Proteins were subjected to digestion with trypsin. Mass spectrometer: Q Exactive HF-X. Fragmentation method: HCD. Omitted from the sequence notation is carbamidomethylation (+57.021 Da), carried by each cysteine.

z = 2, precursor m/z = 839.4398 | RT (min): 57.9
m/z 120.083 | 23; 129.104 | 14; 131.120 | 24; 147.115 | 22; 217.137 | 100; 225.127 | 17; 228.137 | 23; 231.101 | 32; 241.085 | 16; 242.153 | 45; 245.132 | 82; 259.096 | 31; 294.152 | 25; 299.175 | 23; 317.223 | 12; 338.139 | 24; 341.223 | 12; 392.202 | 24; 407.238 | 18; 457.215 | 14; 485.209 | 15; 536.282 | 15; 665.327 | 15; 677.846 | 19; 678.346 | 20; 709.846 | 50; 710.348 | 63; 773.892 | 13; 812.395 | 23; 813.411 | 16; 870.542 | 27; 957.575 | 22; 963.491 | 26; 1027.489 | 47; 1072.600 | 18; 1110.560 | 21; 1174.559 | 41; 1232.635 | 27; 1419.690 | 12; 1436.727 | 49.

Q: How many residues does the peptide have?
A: Residue count: 15.

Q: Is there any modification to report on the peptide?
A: No, there is none to report.

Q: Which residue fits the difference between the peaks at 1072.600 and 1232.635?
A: Here the gap is 160.035, a match for cysteine (C) with carbamidomethylation with its residue mass of 160.031.

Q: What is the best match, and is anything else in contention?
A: IQGFCDSPLTELGIK (0.99)

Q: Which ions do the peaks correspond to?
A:
* 147.115 = y1
* 317.223 = y3
* 870.542 = y8
* 957.575 = y9
* 1072.600 = y10
* 1232.635 = y11
* 1436.727 = y13
* 242.153 = b2
* 299.175 = b3
* 129.104 = y1-H2O
* 1419.690 = y13-NH3
* 710.348 = y13-NH3^2
* 773.892 = y14-H2O^2
* 225.127 = b2-NH3
* 120.083 = F immonium
Probably co-isolated: EEPFFSQFEELM[Oxidation]K, 2+, precursor 838.89. Ions: b2 259.096, y2 294.152, y3 407.238, y4 536.282, y5 665.327, y6 812.395, y8 1027.489, y9 1174.559